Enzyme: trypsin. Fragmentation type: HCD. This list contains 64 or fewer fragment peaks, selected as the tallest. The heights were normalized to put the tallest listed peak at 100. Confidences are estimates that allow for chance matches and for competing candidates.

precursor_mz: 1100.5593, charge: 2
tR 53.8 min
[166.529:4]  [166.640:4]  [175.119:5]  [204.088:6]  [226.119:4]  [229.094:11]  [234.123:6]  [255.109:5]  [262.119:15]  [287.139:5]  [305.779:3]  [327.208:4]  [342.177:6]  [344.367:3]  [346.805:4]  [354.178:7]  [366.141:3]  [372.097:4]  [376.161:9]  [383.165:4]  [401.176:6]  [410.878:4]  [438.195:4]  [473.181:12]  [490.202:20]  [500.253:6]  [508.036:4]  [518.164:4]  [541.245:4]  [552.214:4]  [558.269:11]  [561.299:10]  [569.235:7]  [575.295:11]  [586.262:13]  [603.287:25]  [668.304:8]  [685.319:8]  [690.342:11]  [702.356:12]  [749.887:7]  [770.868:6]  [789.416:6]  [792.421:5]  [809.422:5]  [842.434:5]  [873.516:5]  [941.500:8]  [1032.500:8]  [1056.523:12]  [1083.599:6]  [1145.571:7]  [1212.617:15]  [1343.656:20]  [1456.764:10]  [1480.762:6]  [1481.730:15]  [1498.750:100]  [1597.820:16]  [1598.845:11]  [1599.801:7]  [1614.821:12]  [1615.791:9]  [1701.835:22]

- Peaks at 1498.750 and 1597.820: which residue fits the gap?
  They sit 99.070 apart, and that matches valine (V) (residue mass 99.068).

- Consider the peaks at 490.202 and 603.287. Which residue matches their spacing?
  The interval measures 113.085 and matches leucine or isoleucine (L/I), residue mass 113.084.

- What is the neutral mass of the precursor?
  2199.104 Da = 2 × (m/z − 1.00728).

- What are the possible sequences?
  NFNNIVPQQLNEVENTAQK
Confidence in the match: confident

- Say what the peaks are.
  int(PQ): 226.119
int(NN): 229.094
a(2): 234.123
b(2): 262.119
int(NNI): 342.177
int(PQQ): 354.178
b(3): 376.161
b(4)-NH3: 473.181
b(4): 490.202
y(5): 561.299
a(5): 575.295
b(5)-NH3: 586.262
b(5): 603.287
y(6): 690.342
b(6): 702.356
y(13)++: 749.887
y(7): 789.416
y(9): 1032.500
y(10): 1145.571
y(13)-NH3: 1481.730
y(13): 1498.750
y(14): 1597.820